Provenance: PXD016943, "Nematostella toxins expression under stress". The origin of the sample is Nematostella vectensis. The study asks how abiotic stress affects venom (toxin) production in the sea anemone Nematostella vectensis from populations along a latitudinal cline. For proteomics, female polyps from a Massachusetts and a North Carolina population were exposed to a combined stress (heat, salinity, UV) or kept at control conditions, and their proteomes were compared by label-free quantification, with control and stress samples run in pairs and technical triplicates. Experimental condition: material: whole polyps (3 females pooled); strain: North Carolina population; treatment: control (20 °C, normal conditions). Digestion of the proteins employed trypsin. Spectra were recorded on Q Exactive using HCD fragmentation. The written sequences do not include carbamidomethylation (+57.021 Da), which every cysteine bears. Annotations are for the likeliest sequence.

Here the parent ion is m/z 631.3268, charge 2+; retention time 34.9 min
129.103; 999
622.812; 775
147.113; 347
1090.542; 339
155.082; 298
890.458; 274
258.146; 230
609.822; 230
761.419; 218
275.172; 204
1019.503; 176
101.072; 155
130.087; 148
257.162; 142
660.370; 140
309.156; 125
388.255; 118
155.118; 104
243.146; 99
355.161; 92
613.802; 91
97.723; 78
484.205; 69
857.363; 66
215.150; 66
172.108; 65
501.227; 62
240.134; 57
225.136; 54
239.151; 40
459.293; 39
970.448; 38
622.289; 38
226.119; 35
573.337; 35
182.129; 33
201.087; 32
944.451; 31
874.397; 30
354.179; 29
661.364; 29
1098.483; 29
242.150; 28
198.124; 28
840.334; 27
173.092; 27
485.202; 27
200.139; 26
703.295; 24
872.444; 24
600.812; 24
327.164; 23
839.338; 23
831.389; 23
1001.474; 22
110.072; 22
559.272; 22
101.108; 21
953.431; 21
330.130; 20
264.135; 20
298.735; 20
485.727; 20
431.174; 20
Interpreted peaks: Imm-Q = 101.072; Imm-K = 101.108; y1-H2O = 129.103; y1-NH3 = 130.087; y1 = 147.113; b1 = 172.108; int AE-CO = 173.092; int AE = 201.087; a2 = 215.150; b2-H2O = 225.136; b2-NH3 = 226.119; int LQ = 242.150; b2 = 243.146; y2-H2O = 257.162; y2-NH3 = 258.146; y2 = 275.172; int AEE = 330.130; b3-H2O = 354.179; b3-NH3 = 355.161; y3 = 388.255; y4 = 459.293; b4-NH3 = 484.205; b9-NH3^2 = 485.727; b4 = 501.227; y5 = 573.337; prec-NH3^2 = 622.812; y6 = 660.370; y7 = 761.419; b8-NH3 = 857.363; y8-H2O = 872.444; b8 = 874.397; y8 = 890.458; b9-NH3 = 970.448; y9 = 1019.503; y10 = 1090.542
Proposed peptide: [Carbamyl]-KAEETSNALQK
How sure: very likely, 90%
Alternative assignments: -
PTMs: carbamylation on the N-terminus | Calculated monoisotopic mass: 1260.6310 Da | Explained intensity: 77% | Bonds covered: 10 of 10 | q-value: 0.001 | Protein match: Uncharacterized protein (NEMVEDRAFT_v1g233305, A7SK16) | Location: 256-266 | Species: Nematostella vectensis | Residues whose order the peaks leave open: none